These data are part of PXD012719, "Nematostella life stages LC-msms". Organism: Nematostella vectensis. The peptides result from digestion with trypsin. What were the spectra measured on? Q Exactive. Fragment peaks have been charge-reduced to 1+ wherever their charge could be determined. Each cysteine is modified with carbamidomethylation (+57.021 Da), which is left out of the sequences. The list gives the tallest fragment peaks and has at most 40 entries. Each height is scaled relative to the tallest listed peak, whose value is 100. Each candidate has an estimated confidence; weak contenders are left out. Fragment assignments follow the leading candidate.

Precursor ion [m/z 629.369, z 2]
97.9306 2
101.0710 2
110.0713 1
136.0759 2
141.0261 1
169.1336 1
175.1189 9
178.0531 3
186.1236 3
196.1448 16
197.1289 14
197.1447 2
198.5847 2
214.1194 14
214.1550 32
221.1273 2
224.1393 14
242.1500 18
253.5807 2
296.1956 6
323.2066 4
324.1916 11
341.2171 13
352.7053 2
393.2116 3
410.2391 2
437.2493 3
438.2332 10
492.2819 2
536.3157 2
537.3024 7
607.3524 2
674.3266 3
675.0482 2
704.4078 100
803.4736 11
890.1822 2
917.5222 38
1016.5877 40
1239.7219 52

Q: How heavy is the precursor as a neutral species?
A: 1256.723 Da, i.e. (m/z − 1.00728) × 2.

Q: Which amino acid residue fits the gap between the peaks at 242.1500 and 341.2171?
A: Subtraction gives 99.0671, which matches the residue mass of valine (V) (99.0684).

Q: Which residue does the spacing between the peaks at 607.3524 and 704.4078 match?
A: Gap: 97.0554 | Match: proline (P) | Residue mass: 97.0528

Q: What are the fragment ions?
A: 175.1189: y1 +R, 607.3524: y5, 704.4078: y6 +P, 352.7053: y6++, 803.4736: y7 +V, 917.5222: y8 +N, 1016.5877: y9 +V, 242.1500: b2 +QL, 341.2171: b3 +V, 224.1393: b2-H2O, 323.2066: b3-H2O, 324.1916: b3-NH3, 437.2493: b4-H2O, 438.2332: b4-NH3, 536.3157: b5-H2O, 537.3024: b5-NH3, 101.0710: a1, 214.1550: a2, 169.1336: internal-VP-CO, 186.1236: internal-VN-CO, 197.1289: internal-VP, 214.1194: internal-VN, 410.2391: internal-VNVP

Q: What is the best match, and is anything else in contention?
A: QLVNVPSFVVR
Confidence in the match: firm, 99%